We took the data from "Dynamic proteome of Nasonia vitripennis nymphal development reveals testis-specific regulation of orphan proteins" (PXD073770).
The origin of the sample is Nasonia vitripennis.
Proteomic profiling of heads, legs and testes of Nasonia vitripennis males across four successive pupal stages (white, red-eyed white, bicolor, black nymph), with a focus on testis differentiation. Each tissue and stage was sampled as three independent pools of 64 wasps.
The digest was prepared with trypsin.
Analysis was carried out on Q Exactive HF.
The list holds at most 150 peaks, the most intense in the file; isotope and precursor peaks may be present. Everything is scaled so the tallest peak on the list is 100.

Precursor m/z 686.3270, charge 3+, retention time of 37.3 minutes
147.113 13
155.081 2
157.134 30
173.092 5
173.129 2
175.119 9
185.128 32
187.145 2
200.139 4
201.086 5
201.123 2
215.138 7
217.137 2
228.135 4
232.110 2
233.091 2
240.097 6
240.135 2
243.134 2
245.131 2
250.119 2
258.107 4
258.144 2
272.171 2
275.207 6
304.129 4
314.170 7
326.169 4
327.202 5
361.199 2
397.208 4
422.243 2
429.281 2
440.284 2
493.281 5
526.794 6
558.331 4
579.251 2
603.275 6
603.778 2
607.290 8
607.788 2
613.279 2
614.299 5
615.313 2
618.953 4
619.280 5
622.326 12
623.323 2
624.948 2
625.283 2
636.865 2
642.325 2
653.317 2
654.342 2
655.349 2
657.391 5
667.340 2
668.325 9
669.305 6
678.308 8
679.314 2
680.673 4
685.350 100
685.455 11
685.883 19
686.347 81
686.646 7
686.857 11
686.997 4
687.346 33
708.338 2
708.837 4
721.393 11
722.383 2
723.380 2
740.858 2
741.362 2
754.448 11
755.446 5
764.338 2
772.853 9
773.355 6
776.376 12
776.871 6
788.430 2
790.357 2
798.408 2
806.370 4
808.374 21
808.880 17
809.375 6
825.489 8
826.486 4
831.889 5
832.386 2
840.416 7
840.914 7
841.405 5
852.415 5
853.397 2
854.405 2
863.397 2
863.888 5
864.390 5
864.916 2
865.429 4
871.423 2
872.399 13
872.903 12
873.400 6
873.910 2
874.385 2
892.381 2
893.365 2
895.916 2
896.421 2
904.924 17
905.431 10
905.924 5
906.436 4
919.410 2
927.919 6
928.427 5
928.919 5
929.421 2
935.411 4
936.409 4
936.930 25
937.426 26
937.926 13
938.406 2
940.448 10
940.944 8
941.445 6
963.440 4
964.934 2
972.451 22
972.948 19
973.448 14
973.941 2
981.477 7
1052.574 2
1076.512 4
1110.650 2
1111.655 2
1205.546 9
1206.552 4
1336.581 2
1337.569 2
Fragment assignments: y1 = 147.11, y2 = 275.21, y3 = 422.24, y4 = 493.28, y5 = 622.33, y6 = 721.39, y6^2 = 361.20, y7 = 852.42, y8 = 981.48, y11^2 = 708.34, y12^2 = 772.85, y13^2 = 808.37, y14^2 = 872.40, y15^2 = 936.93, y16^2 = 972.45, b2 = 185.13, b3 = 314.17, b7 = 798.41, b9 = 1076.51, b10 = 1205.55, b10^2 = 603.28, b11 = 1336.58, y4-CH4SO = 429.28, y6-CH4SO = 657.39, y7-CH4SO = 788.43, y12-CH4SO^2 = 740.86, y12-NH3^2 = 764.34, y13-CH4SO^2 = 776.38, y14-H2O^2 = 863.40, y14-NH3^2 = 863.89, y15-CH4SO^2 = 904.92, y15-H2O^2 = 927.92, y16-CH4SO^2 = 940.45, y16-H2O^2 = 963.44, a2 = 157.13, int(AE-CO) = 173.09, int(AE) = 201.09, int(EQ-H2O) = 240.10, int(EQ) = 258.11, b10^2 iso1 = 603.78, y12-CH4SO^2 iso1 = 741.36, y12^2 iso1 = 773.36, y13-CH4SO^2 iso1 = 776.87, y13^2 iso1 = 808.88, y13^2 iso2 = 809.38, y14-NH3^2 iso1 = 864.39, y14^2 iso1 = 872.90, y14^2 iso2 = 873.40, y15-CH4SO^2 iso1 = 905.43, y15-H2O^2 iso1 = 928.43, y15^2 iso1 = 937.43, y15^2 iso2 = 937.93, y16-CH4SO^2 iso1 = 940.94, y16-CH4SO^2 iso2 = 941.45, y16^2 iso1 = 972.95, y16^2 iso2 = 973.45, y16^2 iso3 = 973.94, b10 iso1 = 1206.55
Top candidate: LAEQAERYDEMVEAM[Oxidation]KK
Reliability: 99%
Close rivals: none close
Formula: C86H141N23O31S2; Calculated mass: 2055.9605 Da; Mass error: -0.7 ppm; Explained intensity: 48%; Bonds covered: 15 of 16; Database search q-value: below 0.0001; From protein: 14-3-3 protein epsilon (100114066, A0A7M7H8P9); Position in protein: 13-29; Protein's organism: Nasonia vitripennis